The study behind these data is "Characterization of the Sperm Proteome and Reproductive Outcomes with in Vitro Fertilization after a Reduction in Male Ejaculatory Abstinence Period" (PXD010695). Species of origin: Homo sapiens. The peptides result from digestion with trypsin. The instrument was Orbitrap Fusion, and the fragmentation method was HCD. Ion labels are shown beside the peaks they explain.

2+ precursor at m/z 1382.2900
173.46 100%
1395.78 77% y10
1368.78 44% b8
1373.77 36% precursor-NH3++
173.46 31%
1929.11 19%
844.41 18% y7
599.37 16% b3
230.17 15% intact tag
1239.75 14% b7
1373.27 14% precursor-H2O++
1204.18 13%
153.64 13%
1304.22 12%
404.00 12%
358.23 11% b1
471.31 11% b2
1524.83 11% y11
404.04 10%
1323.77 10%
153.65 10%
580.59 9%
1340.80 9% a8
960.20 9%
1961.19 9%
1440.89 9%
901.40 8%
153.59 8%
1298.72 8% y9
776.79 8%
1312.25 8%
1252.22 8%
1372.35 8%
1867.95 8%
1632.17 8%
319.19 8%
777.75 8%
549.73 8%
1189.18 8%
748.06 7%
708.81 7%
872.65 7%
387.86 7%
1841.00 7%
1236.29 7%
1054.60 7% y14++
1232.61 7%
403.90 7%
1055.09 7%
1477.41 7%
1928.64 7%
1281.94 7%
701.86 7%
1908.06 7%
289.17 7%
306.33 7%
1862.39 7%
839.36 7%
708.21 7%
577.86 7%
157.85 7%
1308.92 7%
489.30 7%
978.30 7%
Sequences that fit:
1. [+229.1629]-QLQGPEK[+229.1629]EPPK[+229.1629]PEQVESR, probable, 90%
PTMs: a TMT 6/10/11-plex tag on the N-terminus, a TMT 6/10/11-plex tag on K7 and a TMT 6/10/11-plex tag on K11 | Theoretical neutral mass: 2762.5535 Da | Explained intensity: 35% | From protein: Perilipin-3 (PLIN3, O60664) | Precursor neutral mass: 2762.565 Da | Residues the ladder does not order: P5-K7, P10-K11, P12-R18